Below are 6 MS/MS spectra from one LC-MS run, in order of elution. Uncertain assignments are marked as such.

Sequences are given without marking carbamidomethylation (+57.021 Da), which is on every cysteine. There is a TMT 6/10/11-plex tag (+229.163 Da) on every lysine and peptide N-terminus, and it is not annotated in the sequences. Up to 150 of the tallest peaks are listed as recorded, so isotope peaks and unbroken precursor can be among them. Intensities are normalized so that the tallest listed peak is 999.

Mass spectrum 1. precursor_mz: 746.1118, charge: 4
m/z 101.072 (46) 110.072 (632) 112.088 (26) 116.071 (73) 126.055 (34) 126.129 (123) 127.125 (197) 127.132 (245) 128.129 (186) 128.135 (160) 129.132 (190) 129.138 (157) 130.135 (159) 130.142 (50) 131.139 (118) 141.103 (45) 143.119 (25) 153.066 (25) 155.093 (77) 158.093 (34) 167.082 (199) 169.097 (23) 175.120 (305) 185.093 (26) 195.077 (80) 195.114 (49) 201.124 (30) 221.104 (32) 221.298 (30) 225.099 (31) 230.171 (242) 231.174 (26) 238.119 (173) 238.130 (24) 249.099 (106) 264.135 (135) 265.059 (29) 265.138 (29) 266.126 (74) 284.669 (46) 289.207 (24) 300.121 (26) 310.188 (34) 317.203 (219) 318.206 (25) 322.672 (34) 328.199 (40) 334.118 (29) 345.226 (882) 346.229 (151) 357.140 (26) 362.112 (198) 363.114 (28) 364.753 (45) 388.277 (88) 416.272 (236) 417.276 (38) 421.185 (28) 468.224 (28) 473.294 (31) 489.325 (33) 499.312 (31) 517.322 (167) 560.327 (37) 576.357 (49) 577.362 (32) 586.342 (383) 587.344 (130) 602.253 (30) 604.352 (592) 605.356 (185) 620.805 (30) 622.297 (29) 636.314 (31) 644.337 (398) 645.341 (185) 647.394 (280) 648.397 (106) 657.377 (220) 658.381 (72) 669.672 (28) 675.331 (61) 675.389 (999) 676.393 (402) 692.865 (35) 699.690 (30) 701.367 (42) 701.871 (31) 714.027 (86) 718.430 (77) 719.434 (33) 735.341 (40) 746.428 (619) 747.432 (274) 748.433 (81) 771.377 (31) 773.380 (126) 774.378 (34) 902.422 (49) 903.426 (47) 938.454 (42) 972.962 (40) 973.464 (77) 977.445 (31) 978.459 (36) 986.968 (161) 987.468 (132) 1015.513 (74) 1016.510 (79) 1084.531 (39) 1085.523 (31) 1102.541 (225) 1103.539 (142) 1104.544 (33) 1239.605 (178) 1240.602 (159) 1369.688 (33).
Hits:
  SVTSAAPPSPAT[Phospho]THQHSLEEPSN[Deamidated]GIR [0.85]
Protein: A-kinase anchor protein 5 (Akap5, D3YVF0); Precursor neutral mass: 2980.418 Da
Ion assignments:
175.120: y(1)
345.226: y(3)
644.337: y(6)
322.672: y(6)^2+
773.380: y(7)
902.422: y(8)
1015.513: y(9)
1102.541: y(10)
1239.605: y(11)
317.203: b(1)
416.272: b(2)
517.322: b(3)
604.352: b(4)
675.389: b(5)
158.093: y(1)-NH3
328.199: y(3)-NH3
1084.531: y(10)-H2O
675.331: y(12)-H2O^2+
499.312: b(3)-H2O
586.342: b(4)-H2O
657.377: b(5)-H2O
289.207: a(1)
388.277: a(2)
489.325: a(3)
576.357: a(4)
647.394: a(5)
141.103: int(AP-CO)
167.082: int(PS-H2O)
169.097: int(AP)
185.093: int(PS)
195.114: int(PP)
201.124: int(VT)
225.099: int(HS)
238.130: int(HQ-CO)
266.126: int(HQ)
300.121: int(PSN[Deamidated])
357.140: int(PSN[Deamidated]G)
101.072: immonium Q
110.072: immonium H
112.088: immonium R-NH3
230.171: whole tag
126.129: tag reporter
127.125: tag reporter
127.132: tag reporter
128.129: tag reporter
128.135: tag reporter
129.132: tag reporter
129.138: tag reporter
130.135: tag reporter
130.142: tag reporter
131.139: tag reporter
231.174: whole tag isotope
318.206: b(1) isotope
346.229: y(3) isotope
417.276: b(2) isotope
577.362: a(4) isotope
587.344: b(4)-H2O isotope
605.356: b(4) isotope
645.341: y(6) isotope
648.397: a(5) isotope
658.381: b(5)-H2O isotope
676.393: b(5) isotope
774.378: y(7) isotope
903.426: y(8) isotope
1016.510: y(9) isotope
1103.539: y(10) isotope
1104.544: y(10) 2nd isotope
1240.602: y(11) isotope

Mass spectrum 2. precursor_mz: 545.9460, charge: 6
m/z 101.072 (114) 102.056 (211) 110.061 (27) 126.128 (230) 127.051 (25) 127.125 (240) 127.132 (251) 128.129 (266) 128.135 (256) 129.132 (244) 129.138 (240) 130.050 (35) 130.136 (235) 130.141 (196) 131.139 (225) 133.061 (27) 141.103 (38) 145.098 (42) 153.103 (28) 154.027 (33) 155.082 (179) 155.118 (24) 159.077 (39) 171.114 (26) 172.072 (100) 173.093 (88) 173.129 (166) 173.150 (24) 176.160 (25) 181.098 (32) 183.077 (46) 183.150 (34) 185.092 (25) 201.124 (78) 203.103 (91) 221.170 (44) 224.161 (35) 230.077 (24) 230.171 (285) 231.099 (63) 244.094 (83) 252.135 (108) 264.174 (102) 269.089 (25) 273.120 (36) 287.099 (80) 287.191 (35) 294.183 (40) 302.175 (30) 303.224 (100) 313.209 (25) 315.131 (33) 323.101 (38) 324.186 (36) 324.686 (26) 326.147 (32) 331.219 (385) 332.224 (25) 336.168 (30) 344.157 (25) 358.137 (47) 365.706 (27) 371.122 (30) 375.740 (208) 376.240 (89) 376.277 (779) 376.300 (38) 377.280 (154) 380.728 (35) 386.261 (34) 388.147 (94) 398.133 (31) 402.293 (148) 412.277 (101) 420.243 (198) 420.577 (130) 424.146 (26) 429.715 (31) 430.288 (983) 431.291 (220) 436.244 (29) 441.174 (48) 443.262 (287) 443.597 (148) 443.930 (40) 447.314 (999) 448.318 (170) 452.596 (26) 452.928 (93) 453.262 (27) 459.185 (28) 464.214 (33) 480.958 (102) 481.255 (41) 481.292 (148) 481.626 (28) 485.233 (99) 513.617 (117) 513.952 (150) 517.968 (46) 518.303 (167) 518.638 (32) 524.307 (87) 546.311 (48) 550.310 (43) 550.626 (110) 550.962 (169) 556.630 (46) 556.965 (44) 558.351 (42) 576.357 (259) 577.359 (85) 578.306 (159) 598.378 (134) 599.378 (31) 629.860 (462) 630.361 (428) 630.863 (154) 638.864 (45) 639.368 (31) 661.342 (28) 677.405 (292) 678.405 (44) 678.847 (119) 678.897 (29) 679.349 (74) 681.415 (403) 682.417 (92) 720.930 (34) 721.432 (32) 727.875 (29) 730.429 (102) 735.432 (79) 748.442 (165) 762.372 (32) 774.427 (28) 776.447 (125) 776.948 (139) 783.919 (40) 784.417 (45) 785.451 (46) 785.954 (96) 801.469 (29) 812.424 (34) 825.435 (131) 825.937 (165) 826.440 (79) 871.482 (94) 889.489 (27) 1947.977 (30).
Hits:
  TVPAT[Phospho]PPRTGS[Phospho]PLTVATGNDQAATEAK with an M+1 precursor [0.75]
  TVPAT[Phospho]PPRT[Phospho]GSPLTVATGNDQAATEAK with an M+1 precursor [0.05]
Protein: SH3-containing GRB2-like protein 3-interacting protein 1 (Sgip1, Q8VD37); Precursor neutral mass: 3269.632 Da (M+1 peak)
Ion assignments under the best match:
376.277: y(1)
447.314: y(2)
224.161: y(2)^2+
576.357: y(3)
677.405: y(4)
748.442: y(5)
331.219: b(1)
430.288: b(2)
598.378: b(4)
558.351: y(3)-H2O
730.429: y(5)-H2O
801.469: y(6)-H2O
412.277: b(2)-H2O
681.415: b(5)-H3PO4
678.847: b(11)-H3PO4^2+
783.919: b(13)-H3PO4^2+
303.224: a(1)
402.293: a(2)
145.098: int(AT-CO)
155.082: int(AT-H2O)
159.077: int(TG)
171.114: int(VA)
172.072: int(GN)
173.093: int(AT)
173.129: int(TV-CO)
201.124: int(TV)
203.103: int(TE-CO)
230.077: int(ND)
231.099: int(TE)
244.094: int(DQ)
273.120: int(TGN)
287.099: int(GND)
315.131: int(DQA)
344.157: int(ATGN)
358.137: int(NDQ)
388.147: int(TGND)
101.072: immonium Q
102.056: immonium E
230.171: whole tag
126.128: tag reporter
127.125: tag reporter
127.132: tag reporter
128.129: tag reporter
128.135: tag reporter
129.132: tag reporter
129.138: tag reporter
130.136: tag reporter
130.141: tag reporter
131.139: tag reporter
332.224: b(1) isotope
377.280: y(1) isotope
431.291: b(2) isotope
448.318: y(2) isotope
577.359: y(3) isotope
599.378: b(4) isotope
678.405: y(4) isotope
679.349: b(11)-H3PO4^2+ isotope
682.417: b(5)-H3PO4 isotope
784.417: b(13)-H3PO4^2+ isotope

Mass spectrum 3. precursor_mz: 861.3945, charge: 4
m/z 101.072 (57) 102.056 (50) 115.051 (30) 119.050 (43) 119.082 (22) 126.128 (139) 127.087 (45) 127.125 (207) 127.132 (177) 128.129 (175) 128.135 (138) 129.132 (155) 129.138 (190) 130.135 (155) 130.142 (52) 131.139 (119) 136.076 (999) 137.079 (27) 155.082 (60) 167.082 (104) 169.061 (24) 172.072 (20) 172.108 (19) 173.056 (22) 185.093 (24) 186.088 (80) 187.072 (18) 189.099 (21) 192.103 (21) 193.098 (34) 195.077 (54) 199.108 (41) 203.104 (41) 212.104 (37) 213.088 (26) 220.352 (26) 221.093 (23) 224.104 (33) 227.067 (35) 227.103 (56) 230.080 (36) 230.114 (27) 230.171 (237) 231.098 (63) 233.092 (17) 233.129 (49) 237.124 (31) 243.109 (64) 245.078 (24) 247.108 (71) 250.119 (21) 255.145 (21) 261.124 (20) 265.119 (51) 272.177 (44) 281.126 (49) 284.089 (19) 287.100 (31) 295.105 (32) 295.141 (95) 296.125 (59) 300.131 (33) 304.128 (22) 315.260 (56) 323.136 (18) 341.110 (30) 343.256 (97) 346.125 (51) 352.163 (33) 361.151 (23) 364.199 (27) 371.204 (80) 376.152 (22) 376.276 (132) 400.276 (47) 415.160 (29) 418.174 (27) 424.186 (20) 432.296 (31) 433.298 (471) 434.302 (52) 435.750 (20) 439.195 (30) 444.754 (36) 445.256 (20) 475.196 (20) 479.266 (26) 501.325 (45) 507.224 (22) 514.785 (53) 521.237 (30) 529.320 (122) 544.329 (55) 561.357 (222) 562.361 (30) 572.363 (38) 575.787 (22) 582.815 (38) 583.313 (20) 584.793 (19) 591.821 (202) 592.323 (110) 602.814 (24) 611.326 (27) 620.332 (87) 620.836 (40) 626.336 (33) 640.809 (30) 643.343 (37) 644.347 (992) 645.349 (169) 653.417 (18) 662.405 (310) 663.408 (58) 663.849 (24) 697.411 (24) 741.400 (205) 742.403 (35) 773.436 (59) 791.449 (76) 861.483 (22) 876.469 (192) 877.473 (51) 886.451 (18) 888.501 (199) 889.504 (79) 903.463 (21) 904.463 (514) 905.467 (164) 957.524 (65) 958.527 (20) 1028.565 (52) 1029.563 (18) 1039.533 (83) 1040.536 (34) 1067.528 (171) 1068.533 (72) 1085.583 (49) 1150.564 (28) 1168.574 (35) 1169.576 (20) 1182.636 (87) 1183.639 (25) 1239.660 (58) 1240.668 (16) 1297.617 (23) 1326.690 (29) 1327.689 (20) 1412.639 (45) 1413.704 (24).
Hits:
  LGEDPYYTEN[Deamidated]GGGQGYSSGPGAS[Phospho]PETQGK [0.80]
  LGEDPYYTENGGGQGYSSGPGAS[Phospho]PETQGK with an M+1 precursor [0.05]
Protein: Hematopoietic progenitor cell antigen CD34 (Cd34, Q64314); Precursor neutral mass: 3441.549 Da
Ion assignments under the best match:
376.276: y(1)
433.298: y(2)
561.357: y(3)
662.405: y(4)
791.449: y(5)
888.501: y(6)
444.754: y(6)^2+
640.809: y(10)^2+
343.256: b(1)
400.276: b(2)
529.320: b(3)
644.347: b(4)
741.400: b(5)
904.463: b(6)
1067.528: b(7)
1168.574: b(8)
1297.617: b(9)
1412.639: b(10)
544.329: y(3)-NH3
773.436: y(5)-H2O
435.750: y(6)-H2O^2+
957.524: y(7)-H3PO4
479.266: y(7)-H3PO4^2+
1028.565: y(8)-H3PO4
514.785: y(8)-H3PO4^2+
1085.583: y(9)-H3PO4
1182.636: y(10)-H3PO4
591.821: y(10)-H3PO4^2+
1239.660: y(11)-H3PO4
620.332: y(11)-H3PO4^2+
1326.690: y(12)-H3PO4
663.849: y(12)-H3PO4^2+
626.336: b(4)-H2O
886.451: b(6)-H2O
1150.564: b(8)-H2O
315.260: a(1)
501.325: a(3)
876.469: a(6)
1039.533: a(7)
115.051: int(GG)
127.087: int(GP-CO)
155.082: int(GP)
169.061: int(GE-H2O)
172.072: int(GGG)
173.056: int(N[Deamidated]G)
185.093: int(DP-CO)
186.088: int(GQ)
187.072: int(GE)
193.098: int(GY-CO)
199.108: int(PE-CO)
203.104: int(TE-CO)
212.104: int(GPG)
213.088: int(DP)
221.093: int(GY)
227.067: int(ED-H2O)
227.103: int(PE)
230.114: int(TQ)
231.098: int(TE)
233.129: int(PY-CO)
237.124: int(YT-CO)
243.109: int(GGQ)
245.078: int(ED)
247.108: int(YT-H2O)
261.124: int(PY)
265.119: int(YT)
287.100: int(N[Deamidated]GGG)
300.131: int(GGGQ)
346.125: int(TEN[Deamidated])
376.152: int(DPY)
424.186: int(PYY)
101.072: immonium Q
102.056: immonium E
136.076: immonium Y
230.171: whole tag
126.128: tag reporter
127.125: tag reporter
127.132: tag reporter
128.129: tag reporter
128.135: tag reporter
129.132: tag reporter
129.138: tag reporter
130.135: tag reporter
130.142: tag reporter
131.139: tag reporter
137.079: immonium Y isotope
434.302: y(2) isotope
445.256: y(6)^2+ isotope
562.361: y(3) isotope
592.323: y(10)-H3PO4^2+ isotope
620.836: y(11)-H3PO4^2+ isotope
645.349: b(4) isotope
663.408: y(4) isotope
742.403: b(5) isotope
877.473: a(6) isotope
889.504: y(6) isotope
905.467: b(6) isotope
958.527: y(7)-H3PO4 isotope
1029.563: y(8)-H3PO4 isotope
1040.536: a(7) isotope
1068.533: b(7) isotope
1169.576: b(8) isotope
1183.639: y(10)-H3PO4 isotope
1240.668: y(11)-H3PO4 isotope
1327.689: y(12)-H3PO4 isotope

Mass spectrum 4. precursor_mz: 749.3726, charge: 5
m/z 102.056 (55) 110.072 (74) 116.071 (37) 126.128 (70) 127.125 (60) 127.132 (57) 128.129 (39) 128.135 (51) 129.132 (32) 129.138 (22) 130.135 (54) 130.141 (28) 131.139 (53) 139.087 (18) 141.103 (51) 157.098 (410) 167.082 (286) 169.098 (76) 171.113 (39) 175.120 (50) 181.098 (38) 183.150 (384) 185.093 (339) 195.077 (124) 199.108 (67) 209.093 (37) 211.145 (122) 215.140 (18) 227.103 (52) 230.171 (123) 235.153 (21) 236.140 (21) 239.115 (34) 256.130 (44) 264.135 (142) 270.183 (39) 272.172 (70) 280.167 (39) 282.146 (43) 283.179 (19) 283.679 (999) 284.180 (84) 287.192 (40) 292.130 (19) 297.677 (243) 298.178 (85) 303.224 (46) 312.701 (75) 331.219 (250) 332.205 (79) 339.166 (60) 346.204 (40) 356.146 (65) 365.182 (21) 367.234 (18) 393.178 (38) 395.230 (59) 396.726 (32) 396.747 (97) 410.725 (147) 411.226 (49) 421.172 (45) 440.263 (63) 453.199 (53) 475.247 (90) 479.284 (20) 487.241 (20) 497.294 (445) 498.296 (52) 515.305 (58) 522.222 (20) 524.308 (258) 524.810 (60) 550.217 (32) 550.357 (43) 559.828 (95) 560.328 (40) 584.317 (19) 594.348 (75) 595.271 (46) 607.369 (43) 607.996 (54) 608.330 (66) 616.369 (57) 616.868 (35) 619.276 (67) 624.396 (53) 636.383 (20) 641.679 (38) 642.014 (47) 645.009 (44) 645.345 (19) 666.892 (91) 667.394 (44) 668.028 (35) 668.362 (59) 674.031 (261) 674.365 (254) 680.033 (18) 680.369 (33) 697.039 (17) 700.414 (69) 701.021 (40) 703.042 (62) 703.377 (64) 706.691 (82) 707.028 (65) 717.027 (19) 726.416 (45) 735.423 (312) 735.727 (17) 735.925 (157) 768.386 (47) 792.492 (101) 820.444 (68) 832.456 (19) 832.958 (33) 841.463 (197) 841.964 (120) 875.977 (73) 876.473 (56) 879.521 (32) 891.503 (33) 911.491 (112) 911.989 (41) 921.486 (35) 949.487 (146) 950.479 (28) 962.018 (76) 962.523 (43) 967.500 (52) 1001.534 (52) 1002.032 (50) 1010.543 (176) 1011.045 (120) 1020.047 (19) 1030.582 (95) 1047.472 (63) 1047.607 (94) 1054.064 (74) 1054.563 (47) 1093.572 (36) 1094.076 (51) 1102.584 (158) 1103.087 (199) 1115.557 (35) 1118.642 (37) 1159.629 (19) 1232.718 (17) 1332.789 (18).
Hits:
  TPS[Phospho]PPEEPS[Phospho]PLPSPTASPNHTLAPASPAPVRPR with an M+1 precursor [0.30]
  TPS[Phospho]PPEEPSPLPS[Phospho]PTASPNHTLAPASPAPVRPR with an M+1 precursor [0.30]
  TPS[Phospho]PPEEPSPLPSPTAS[Phospho]PNHTLAPASPAPVRPR with an M+1 precursor [0.20]
  TPS[Phospho]PPEEPSPLPSPT[Phospho]ASPNHTLAPASPAPVRPR with an M+1 precursor [0.05]
Precursor neutral mass: 3741.827 Da (M+1 peak)
Ion assignments under the best match:
175.120: y(1)
272.172: y(2)
624.396: y(5)
312.701: y(5)^2+
792.492: y(7)
396.747: y(7)^2+
879.521: y(8)
440.263: y(8)^2+
1047.607: y(10)
524.308: y(10)^2+
1118.642: y(11)
559.828: y(11)^2+
616.369: y(12)^2+
1332.789: y(13)
666.892: y(13)^2+
735.423: y(14)^2+
331.219: b(1)
595.271: b(3)
1047.472: b(7)
607.369: y(5)-NH3
1030.582: y(10)-NH3
515.305: y(10)-H2O^2+
726.416: y(14)-H2O^2+
832.456: y(16)-NH3^2+
875.977: y(17)-NH3^2+
911.491: y(18)-NH3^2+
962.018: y(19)-NH3^2+
1010.543: y(20)-NH3^2+
1054.064: y(21)-NH3^2+
1102.584: y(22)-NH3^2+
497.294: b(3)-H3PO4
594.348: b(4)-H3PO4
820.444: b(6)-H3PO4
949.487: b(7)-H3PO4
303.224: a(1)
256.130: int(ASP)
264.135: int(PSP-H2O)
280.167: int(LPS-H2O)
282.146: int(PSP)
298.178: int(LPS)
356.146: int(PEE)
395.230: int(PLPS)
453.199: int(PPEE)
102.056: immonium E
110.072: immonium H
230.171: whole tag
126.128: tag reporter
127.125: tag reporter
127.132: tag reporter
128.129: tag reporter
128.135: tag reporter
129.132: tag reporter
129.138: tag reporter
130.135: tag reporter
130.141: tag reporter
131.139: tag reporter
498.296: b(3)-H3PO4 isotope
524.810: y(10)^2+ isotope
560.328: y(11)^2+ isotope
616.868: y(12)^2+ isotope
667.394: y(13)^2+ isotope
735.925: y(14)^2+ isotope
832.958: y(16)-NH3^2+ isotope
876.473: y(17)-NH3^2+ isotope
911.989: y(18)-NH3^2+ isotope
962.523: y(19)-NH3^2+ isotope
1011.045: y(20)-NH3^2+ isotope
1054.563: y(21)-NH3^2+ isotope
1103.087: y(22)-NH3^2+ isotope

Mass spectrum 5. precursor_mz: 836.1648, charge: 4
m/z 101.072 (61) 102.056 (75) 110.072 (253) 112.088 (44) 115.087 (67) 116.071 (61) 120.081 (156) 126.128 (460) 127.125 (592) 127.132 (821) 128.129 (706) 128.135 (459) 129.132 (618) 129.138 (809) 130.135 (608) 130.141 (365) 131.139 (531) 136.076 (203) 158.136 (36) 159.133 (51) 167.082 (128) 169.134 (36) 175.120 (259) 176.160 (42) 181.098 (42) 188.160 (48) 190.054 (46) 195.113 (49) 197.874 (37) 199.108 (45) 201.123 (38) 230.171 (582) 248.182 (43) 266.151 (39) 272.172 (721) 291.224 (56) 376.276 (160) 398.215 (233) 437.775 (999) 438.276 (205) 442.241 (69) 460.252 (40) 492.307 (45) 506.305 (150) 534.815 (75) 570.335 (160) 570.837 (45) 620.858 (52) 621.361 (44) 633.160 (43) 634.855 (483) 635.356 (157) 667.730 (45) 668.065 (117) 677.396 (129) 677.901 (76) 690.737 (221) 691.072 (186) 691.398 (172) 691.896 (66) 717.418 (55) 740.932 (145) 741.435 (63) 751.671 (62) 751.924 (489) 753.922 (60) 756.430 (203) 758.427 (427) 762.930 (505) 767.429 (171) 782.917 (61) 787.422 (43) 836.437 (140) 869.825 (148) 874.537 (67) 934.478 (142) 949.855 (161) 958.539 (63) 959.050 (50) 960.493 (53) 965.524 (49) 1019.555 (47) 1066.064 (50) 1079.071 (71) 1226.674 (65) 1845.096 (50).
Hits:
  AKTDHGAEIVYKS[Phospho]PVVS[Phospho]GDTS[Phospho]PR [0.45]
  AKTDHGAEIVY[Phospho]KS[Phospho]PVVS[Phospho]GDTSPR [0.15]
  AKTDHGAEIVY[Phospho]KS[Phospho]PVVSGDTS[Phospho]PR [0.10]
  AKTDHGAEIVY[Phospho]KSPVVS[Phospho]GDTS[Phospho]PR [0.10]
Precursor neutral mass: 3340.630 Da
Ion assignments under the best match:
175.120: y(1)
272.172: y(2)
874.537: b(4)
437.775: b(4)^2+
506.305: b(5)^2+
534.815: b(6)^2+
570.335: b(7)^2+
634.855: b(8)^2+
691.398: b(9)^2+
740.932: b(10)^2+
667.730: b(12)^3+
442.241: y(4)-H3PO4
102.056: immonium E
110.072: immonium H
112.088: immonium R-NH3
136.076: immonium Y
230.171: whole tag
126.128: tag reporter
127.125: tag reporter
127.132: tag reporter
128.129: tag reporter
128.135: tag reporter
129.132: tag reporter
129.138: tag reporter
130.135: tag reporter
130.141: tag reporter
131.139: tag reporter
438.276: b(4)^2+ isotope
570.837: b(7)^2+ isotope
635.356: b(8)^2+ isotope
691.896: b(9)^2+ isotope
741.435: b(10)^2+ isotope

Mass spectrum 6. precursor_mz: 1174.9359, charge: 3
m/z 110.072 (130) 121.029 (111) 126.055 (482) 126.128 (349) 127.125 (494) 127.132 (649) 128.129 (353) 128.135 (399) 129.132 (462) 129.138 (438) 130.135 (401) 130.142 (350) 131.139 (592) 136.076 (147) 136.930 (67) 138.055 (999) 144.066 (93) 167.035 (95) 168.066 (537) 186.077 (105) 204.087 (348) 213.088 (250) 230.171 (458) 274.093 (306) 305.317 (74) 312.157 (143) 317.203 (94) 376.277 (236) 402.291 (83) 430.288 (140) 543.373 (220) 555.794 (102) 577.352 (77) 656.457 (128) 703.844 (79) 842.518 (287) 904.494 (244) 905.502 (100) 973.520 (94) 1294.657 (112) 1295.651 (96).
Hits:
  SLLLADSNGYTNLPDVVQPSHS[Phospho]PTENSK with an M+1 precursor [0.90]
Protein: Misshapen-like kinase 1 (Mink1, Q9JM52); Precursor neutral mass: 3521.786 Da (M+1 peak)
Ion assignments:
376.277: y(1)
577.352: y(3)
904.494: y(6)
317.203: b(1)
430.288: b(2)
543.373: b(3)
656.457: b(4)
842.518: b(6)
973.520: y(7)-H3PO4
555.794: y(8)-H3PO4^2+
1294.657: y(10)-H3PO4
402.291: a(2)
312.157: int(PDV)
110.072: immonium H
136.076: immonium Y
230.171: whole tag
126.128: tag reporter
127.125: tag reporter
127.132: tag reporter
128.129: tag reporter
128.135: tag reporter
129.132: tag reporter
129.138: tag reporter
130.135: tag reporter
130.142: tag reporter
131.139: tag reporter
905.502: y(6) isotope
1295.651: y(10)-H3PO4 isotope

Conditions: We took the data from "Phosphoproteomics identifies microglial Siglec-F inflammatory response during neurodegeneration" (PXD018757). Source organism: Mus musculus. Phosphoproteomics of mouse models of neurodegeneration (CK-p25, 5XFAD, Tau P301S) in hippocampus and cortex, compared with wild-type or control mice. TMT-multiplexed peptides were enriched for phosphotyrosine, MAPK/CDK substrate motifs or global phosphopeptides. Sample conditions: method: TMT labelled, phosphopeptide enrichment, LC-MS/MS. Protease for the digest: trypsin. The spectra were recorded with HCD fragmentation.